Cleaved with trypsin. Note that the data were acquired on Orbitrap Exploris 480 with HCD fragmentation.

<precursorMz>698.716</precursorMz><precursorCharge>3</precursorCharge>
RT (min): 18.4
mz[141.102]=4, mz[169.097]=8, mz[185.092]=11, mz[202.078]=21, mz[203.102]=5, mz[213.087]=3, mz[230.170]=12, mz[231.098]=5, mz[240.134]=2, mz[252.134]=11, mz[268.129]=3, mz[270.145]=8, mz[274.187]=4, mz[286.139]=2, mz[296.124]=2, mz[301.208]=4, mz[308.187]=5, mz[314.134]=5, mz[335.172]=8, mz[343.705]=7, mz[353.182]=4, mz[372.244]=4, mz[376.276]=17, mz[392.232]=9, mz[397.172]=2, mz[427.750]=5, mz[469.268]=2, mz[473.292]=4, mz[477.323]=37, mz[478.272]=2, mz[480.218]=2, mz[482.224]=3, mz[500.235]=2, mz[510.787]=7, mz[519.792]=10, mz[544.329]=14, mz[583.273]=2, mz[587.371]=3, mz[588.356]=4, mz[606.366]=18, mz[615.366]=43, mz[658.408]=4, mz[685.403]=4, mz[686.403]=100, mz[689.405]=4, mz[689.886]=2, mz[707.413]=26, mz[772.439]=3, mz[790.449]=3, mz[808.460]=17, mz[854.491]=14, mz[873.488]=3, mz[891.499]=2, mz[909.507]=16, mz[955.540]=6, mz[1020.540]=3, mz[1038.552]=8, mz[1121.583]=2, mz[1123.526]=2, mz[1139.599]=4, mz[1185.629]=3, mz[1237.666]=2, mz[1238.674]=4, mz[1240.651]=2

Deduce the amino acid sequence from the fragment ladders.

The uncharged mass of the precursor at m/z 698.716 (3+) is 2093.126 Da.

Here is the y series, read from the C-terminus and starting from water plus a proton (19.018):
y1 376.276: +357.258 = K(+229.16)
y2 477.323: +101.047 = T
y3 606.366: +129.043 = E
y4 707.413: +101.047 = T
y5 808.460: +101.047 = T
y6 909.507: +101.047 = T
y7 1038.552: +129.045 = E
y8 1139.599: +101.047 = T
y9 1240.651: +101.052 = T
Subtract the last y ion from the whole peptide (MH+): 853.48 = a stretch of undetermined residues

b ladder as read from the N-terminus, with a proton (1.007) as the base:
b1 301.208: +300.201 = A with the terminal +229.16
b2 372.244: +71.036 = A
b3 473.292: +101.048 = T
b4 544.329: +71.037 = A
b5 615.366: +71.037 = A
b6 686.403: +71.037 = A
b8 854.491: +168.088 = possibly A + P (order not shown)
b9 955.540: +101.049 = T
b11 1185.629: +230.089 = possibly E + T, or M + V (order not shown)

Reading, N- to C-terminus: (+229.16)-AATAAA[168.088 Da]TTETTTETK(+229.16) (unresolved stretches are given as masses).

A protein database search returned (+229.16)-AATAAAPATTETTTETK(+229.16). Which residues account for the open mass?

The gap of 168.088 is PA, calculated 168.090.
Calculated mass 2093.126 Da; observed 2093.126 Da.

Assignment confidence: 99%
Ions assigned: 141.102: internal AP-CO, 169.097: internal AP, 185.092: internal TT-H2O, 203.102: internal TT, 213.087: internal TE-H2O, 230.170: whole tag, 231.098: internal TE, 240.134: internal AAP, 252.134: internal PAT-H2O, 270.145: internal PAT, 301.208: b1, 372.244: b2, 376.276: y1, 473.292: b3, 477.323: y2, 500.235: internal PATTE, 544.329: b4, 587.371: a5, 588.356: y3-H2O, 606.366: y3, 615.366: b5, 658.408: a6, 686.403: b6, 689.405: y4-H2O, 707.413: y4, 790.449: y5-H2O, 808.460: y5, 854.491: b8, 891.499: y6-H2O, 909.507: y6, 955.540: b9, 1020.540: y7-H2O, 1038.552: y7, 1121.583: y8-H2O, 1139.599: y8, 1185.629: b11, 1240.651: y9